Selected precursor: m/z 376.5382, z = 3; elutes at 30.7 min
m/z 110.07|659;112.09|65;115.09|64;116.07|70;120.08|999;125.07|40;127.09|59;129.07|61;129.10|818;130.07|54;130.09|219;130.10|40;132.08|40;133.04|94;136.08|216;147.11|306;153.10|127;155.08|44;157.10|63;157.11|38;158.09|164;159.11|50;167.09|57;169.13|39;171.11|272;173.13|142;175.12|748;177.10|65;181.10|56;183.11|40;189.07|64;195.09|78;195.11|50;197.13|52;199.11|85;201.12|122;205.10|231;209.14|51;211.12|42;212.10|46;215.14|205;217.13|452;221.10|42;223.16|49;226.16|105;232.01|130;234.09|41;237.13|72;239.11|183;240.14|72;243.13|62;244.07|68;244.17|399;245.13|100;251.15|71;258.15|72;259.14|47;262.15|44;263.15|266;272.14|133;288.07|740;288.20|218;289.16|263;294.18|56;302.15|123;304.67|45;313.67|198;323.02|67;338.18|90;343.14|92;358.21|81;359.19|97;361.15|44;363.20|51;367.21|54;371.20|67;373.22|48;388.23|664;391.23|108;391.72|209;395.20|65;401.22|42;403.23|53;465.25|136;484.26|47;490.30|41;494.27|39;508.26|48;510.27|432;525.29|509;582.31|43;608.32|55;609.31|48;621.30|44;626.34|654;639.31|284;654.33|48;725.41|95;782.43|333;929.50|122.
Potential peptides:
  TPFGVTHVNR - very high, 99%
Modifications: none
Formula: C50H78N16O14
Calculated monoisotopic mass: 1126.5883 Da
Bonds covered: 8 of 9
Organism: Mus musculus
Measured neutral mass: 1126.593 Da
Order taken from the database: T1-P2
Explained peaks: 110.07 H immonium, 112.09 R-NH3 immonium, 120.08 F immonium, 129.10 int. GV-CO, 157.10 int. GV, 157.11 y1-H2O, 158.09 y1-NH3, 171.11 a2, 173.13 int. VT-CO, 175.12 y1, 177.10 int. FG-CO, 181.10 b2-H2O, 183.11 int. VT-H2O, 199.11 b2, 201.12 int. VT, 205.10 int. FG, 209.14 int. HV-CO, 211.12 int. TH-CO, 217.13 int. PF-CO, 221.10 int. TH-H2O, 237.13 int. HV, 239.11 int. TH, 240.14 int. GVT-H2O, 245.13 int. PF, 258.15 int. GVT, 263.15 y4^2, 272.14 y2-NH3, 289.16 y2, 302.15 int. PFG, 304.67 y5-H2O^2, 313.67 y5^2, 338.18 int. VTH, 371.20 y3-NH3, 388.23 y3, 391.72 y7^2, 395.20 int. GVTH, 401.22 int. PFGV, 465.25 y8^2, 484.26 b5-H2O, 508.26 y4-NH3, 525.29 y4, 608.32 y5-H2O, 609.31 y5-NH3, 626.34 y5, 725.41 y6, 782.43 y7, 929.50 y8

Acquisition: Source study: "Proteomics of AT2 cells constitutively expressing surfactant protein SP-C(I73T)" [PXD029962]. Taxonomy: Mus musculus. Sample details: strain: C57BL/6J; material: isolated lung alveolar type 2 cells; genotype: wild type (WT/CreERT). enzyme=trypsin. MS/MS on Q Exactive HF, fragmentation by HCD.